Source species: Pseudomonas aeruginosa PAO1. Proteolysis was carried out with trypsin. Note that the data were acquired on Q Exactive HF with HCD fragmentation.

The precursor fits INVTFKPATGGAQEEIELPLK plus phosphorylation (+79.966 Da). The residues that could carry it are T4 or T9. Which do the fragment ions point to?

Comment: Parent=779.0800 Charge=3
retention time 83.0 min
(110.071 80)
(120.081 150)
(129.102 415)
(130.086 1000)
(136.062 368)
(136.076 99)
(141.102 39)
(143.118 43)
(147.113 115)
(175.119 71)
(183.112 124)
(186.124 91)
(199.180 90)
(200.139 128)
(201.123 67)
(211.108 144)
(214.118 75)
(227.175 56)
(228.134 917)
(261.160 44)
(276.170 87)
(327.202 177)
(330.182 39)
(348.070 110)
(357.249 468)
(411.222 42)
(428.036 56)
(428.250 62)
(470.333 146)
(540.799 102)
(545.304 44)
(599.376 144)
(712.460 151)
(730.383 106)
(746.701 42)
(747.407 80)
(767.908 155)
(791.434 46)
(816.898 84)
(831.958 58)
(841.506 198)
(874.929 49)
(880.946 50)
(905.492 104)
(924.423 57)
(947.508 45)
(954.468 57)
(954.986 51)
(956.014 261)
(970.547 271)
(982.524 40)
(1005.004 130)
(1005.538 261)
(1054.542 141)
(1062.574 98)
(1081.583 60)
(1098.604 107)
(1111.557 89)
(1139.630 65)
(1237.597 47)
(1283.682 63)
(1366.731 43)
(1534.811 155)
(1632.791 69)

T9, not T4, is consistent with b4+ at 428.250, y15++ at 816.898 and y15+ at 1632.791. Result: site T9, INVTFKPAT(ph)GGAQEEIELPLK.

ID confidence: 0.90
Fragment annotation:
ion	m/z
imm. F	120.081
y1-H2O+	129.102
y1-NH3+	130.086
y1+	147.113
internal VT-H2O	183.112
internal NV-CO	186.124
a2+	200.139
internal VT	201.123
b2-NH3+	211.108
internal NV	214.118
b2+	228.134
internal FK	276.170
b3+	327.202
y3+	357.249
b4-NH3+	411.222
b4+	428.250
y4+	470.333
y9-H2O++	540.799
y5+	599.376
y6+	712.460
y15-H3PO4++	767.908
y15++	816.898
y16-H3PO4++	831.958
y7+	841.506
y16++	880.946
y17-H3PO4++	905.492
y18-H3PO4++	956.014
y8+	970.547
y18++	1005.004
y19++	1054.542
y20-H3PO4++	1062.574
y9-NH3+	1081.583
y9+	1098.604
y20++	1111.557
b12-H3PO4+	1139.630
b12+	1237.597
y12+	1283.682
y13-H3PO4+	1366.731
y15-H3PO4+	1534.811
y15+	1632.791